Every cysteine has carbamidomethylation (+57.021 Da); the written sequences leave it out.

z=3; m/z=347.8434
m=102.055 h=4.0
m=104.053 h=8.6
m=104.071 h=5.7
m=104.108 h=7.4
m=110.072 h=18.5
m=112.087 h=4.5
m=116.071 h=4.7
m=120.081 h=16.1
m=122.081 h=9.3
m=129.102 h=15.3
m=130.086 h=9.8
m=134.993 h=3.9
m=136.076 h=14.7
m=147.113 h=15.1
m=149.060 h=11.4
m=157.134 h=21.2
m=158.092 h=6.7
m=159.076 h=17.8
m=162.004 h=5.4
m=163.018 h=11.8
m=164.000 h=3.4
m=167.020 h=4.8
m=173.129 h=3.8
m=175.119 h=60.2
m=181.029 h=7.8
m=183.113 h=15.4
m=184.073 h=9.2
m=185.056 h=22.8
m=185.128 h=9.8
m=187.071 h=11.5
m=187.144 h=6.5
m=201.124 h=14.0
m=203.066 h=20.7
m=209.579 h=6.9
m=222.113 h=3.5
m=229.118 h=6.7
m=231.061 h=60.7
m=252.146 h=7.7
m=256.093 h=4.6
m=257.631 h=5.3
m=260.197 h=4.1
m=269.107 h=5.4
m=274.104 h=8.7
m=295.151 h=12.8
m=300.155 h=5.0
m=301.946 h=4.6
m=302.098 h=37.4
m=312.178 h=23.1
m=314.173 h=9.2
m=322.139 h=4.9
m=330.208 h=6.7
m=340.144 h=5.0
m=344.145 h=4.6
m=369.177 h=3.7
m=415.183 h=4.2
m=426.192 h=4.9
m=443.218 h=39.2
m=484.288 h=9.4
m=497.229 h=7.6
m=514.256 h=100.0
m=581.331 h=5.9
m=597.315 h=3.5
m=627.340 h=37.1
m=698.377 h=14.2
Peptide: LDDALAMHR, probability 99%
Mods: none
Chemical formula: C43H72N14O14S
Calculated mass: 1040.5073 Da
Explained intensity: 67%
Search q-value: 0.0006
Fragment ions:
175.12 y1
312.18 y2
443.22 y3
222.11 y3²⁺
514.26 y4
257.63 y4²⁺
627.34 y5
314.17 y5²⁺
698.38 y6
229.12 b2
344.15 b3
415.18 b4
158.09 y1-NH3
295.15 y2-NH3
426.19 y3-NH3
497.23 y4-NH3
201.12 a2
157.13 int. AL-CO
159.08 int. DA-CO
185.13 int. AL
187.07 int. DA
203.07 int. DD-CO
231.06 int. DD
269.11 int. MH
300.16 int. DAL
302.10 int. DDA
340.14 int. AMH
104.05 M immonium
110.07 H immonium
112.09 R-NH3 immonium

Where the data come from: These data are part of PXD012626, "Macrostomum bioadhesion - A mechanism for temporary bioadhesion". Derived from Macrostomum lignano. Recorded for this sample: strain: DV1. Proteins were digested with trypsin. Instrument: Q Exactive (fragmentation by HCD).